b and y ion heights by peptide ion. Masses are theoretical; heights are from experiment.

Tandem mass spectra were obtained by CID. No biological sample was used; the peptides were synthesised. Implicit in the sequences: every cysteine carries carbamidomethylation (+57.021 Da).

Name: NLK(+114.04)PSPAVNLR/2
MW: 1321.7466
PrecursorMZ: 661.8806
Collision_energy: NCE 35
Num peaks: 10
402.246 2 y3
470.272 68 b3
548.317 36 y9^2
604.859 10 y10^2
654.357 2 b5
669.404 2 y6
756.436 1 y7
853.489 100 y8
921.515 1 b8
1095.627 2 y9

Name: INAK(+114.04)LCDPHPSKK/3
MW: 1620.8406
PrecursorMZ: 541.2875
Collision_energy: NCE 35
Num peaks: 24
228.134 10 b2
298.679 3 y5^2
299.171 4 b3
347.206 100 y6^2
362.240 1 y3
404.719 2 y7^2
459.293 42 y4
465.229 4 b7^2
484.735 9 y8^2
513.755 4 b8^2
582.285 5 b9^2
596.352 2 y5
630.811 4 b10^2
654.393 8 b5
662.346 15 y10^2
674.327 1 b11^2
693.404 21 y6
697.864 55 y11^2
738.375 15 b12^2
754.886 40 y12^2
808.431 2 y7
814.424 1 b6
929.451 53 b7
968.462 2 y8

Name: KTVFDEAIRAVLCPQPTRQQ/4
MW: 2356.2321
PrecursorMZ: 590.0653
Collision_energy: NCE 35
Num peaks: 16
315.172 6 y5^2
427.728 18 y7^2
501.938 3 b13^3
532.284 1 y4
534.289 1 b14^3
576.975 43 b15^3
615.846 3 b11^2
629.337 47 y5
672.388 10 b12^2
695.042 2 b18^3
737.728 5 b19^3
743.720 2 y19^3
752.403 100 b13^2
800.929 1 b14^2
854.448 1 y7
864.959 10 b15^2

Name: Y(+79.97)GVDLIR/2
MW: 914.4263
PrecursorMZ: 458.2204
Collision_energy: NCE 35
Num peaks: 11
175.119 33 y1
288.203 65 y2
301.058 10 b2
400.127 36 b3
401.287 34 y3
515.154 22 b4
516.314 100 y4
615.382 14 y5
628.238 36 b5
672.404 6 y6
741.322 52 b6

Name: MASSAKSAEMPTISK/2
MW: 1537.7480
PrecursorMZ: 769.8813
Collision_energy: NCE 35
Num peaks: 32
234.145 6 y2
290.117 2 b3
347.229 5 y3
377.149 2 b4
403.210 2 y7^2
448.186 13 b5
497.720 1 b10^2
545.329 46 y5
546.247 14 b11^2
576.281 7 b6
581.810 3 y11^2
596.770 3 b12^2
625.326 9 y12^2
653.312 2 b13^2
663.313 13 b7
668.842 40 y13^2
676.370 37 y6
696.828 5 b14^2
704.361 13 y14^2
734.350 13 b8
805.412 17 y7
863.393 25 b9
876.450 29 y8
963.482 100 y9
994.433 43 b10
1091.577 38 y10
1162.614 11 y11
1192.534 10 b12
1249.646 4 y12
1305.618 20 b13
1336.678 5 y13
1392.650 7 b14

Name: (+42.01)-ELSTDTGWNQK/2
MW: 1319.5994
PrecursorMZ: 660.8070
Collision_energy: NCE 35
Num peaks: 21
275.171 13 y2
285.145 10 b2
367.185 5 y6^2
372.177 22 b3
389.214 82 y3
473.224 11 b4
475.222 4 y8^2
518.738 39 y9^2
575.294 88 y4
588.251 15 b5
632.315 100 y5
689.299 45 b6
733.363 22 y6
746.320 13 b7
848.390 26 y7
932.400 80 b8
949.437 19 y8
1036.469 9 y9
1046.443 5 b9
1149.553 2 y10
1174.501 6 b10

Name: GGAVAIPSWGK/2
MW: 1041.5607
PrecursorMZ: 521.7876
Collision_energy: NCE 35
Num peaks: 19
186.087 7 b3
204.134 2 y2
285.156 18 b4
356.193 26 b5
390.214 2 y3
429.248 10 y8^2
464.766 4 y9^2
469.277 73 b6
477.246 3 y4
493.277 2 y10^2
566.330 2 b7
574.298 100 y5
653.362 2 b8
687.382 46 y6
758.420 69 y7
839.441 6 b9
857.488 7 y8
896.462 1 b10
928.525 1 y9

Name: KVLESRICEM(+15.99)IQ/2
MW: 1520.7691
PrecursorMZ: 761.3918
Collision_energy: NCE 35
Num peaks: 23
260.160 3 y2
407.196 3 y3
470.297 4 b4
557.329 2 b5
558.298 3 b9^2
591.268 1 y9^2
631.815 38 b10^2
647.810 4 y10^2
688.357 100 b11^2
696.269 8 y5
697.344 9 y11^2
713.430 8 b6
809.353 3 y6
826.515 10 b7
965.454 3 y7
986.545 5 b8
1052.486 12 y8
1115.588 10 b9
1181.529 5 y9
1262.623 7 b10
1294.613 11 y10
1375.707 6 b11
1393.681 5 y11

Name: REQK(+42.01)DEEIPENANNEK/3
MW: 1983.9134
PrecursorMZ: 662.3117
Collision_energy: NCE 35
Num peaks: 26
345.164 1 y6^2
414.696 3 b6^2
458.212 100 y8^2
479.217 17 b7^2
504.241 4 y4
514.754 10 y9^2
535.759 45 b8^2
575.278 3 y5
579.275 2 y10^2
584.315 6 b4
643.797 3 y11^2
648.807 3 b10^2
689.321 5 y6
699.342 2 b5
705.828 2 b11^2
741.347 6 b12^2
798.368 2 b13^2
818.364 3 y7
828.385 2 b6
855.390 3 b14^2
915.417 51 y8
919.911 3 b15^2
957.427 21 b7
1028.501 1 y9
1070.511 28 b8
1167.564 1 b9

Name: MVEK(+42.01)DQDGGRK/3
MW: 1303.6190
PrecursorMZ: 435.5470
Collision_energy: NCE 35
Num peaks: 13
209.132 2 y4^2
231.116 14 b2
330.675 7 y6^2
360.235 2 y3
388.188 4 y7^2
417.257 3 y4
473.203 9 b8^2
530.264 3 b4
532.284 2 y5
537.762 100 y9^2
587.297 46 y10^2
645.291 4 b5
660.342 2 y6